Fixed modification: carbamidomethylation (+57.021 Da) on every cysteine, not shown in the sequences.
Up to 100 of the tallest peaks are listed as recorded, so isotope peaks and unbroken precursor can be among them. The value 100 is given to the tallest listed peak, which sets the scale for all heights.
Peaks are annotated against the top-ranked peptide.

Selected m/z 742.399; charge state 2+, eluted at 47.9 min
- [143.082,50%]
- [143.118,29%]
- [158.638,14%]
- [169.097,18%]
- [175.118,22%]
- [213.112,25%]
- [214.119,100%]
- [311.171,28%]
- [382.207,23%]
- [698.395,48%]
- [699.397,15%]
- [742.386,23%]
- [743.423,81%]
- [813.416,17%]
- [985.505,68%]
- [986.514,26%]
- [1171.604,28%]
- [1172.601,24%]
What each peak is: 143.082 (b2), 169.097 (internal-PA), 175.118 (y1), 214.119 (b3), 382.207 (b5-18), 698.395 (y7), 699.397 (y7 iso1), 813.416 (y8), 985.505 (y10), 986.514 (y10 iso1), 1171.604 (y12), 1172.601 (y12 iso1)
Assignment: AAAVSVTADNPALAGR (prob. 0.90)
Mods: none | Chemical formula: C62H106N20O22 | Theoretical neutral mass: 1482.7791 Da | Bonds covered: 7 of 15 | Residues the ladder does not order: S5-V6, T7-A8, N10-G15

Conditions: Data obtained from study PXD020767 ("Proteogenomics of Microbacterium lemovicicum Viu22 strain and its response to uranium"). The sample derives from Microbacterium sp. LEw-1055. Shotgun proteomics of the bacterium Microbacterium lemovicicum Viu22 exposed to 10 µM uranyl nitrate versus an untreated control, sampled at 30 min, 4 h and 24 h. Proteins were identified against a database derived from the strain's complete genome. Conditions of this sample: strain: Viu22. Digestion was done with trypsin. The measurements were made on Q Exactive HF.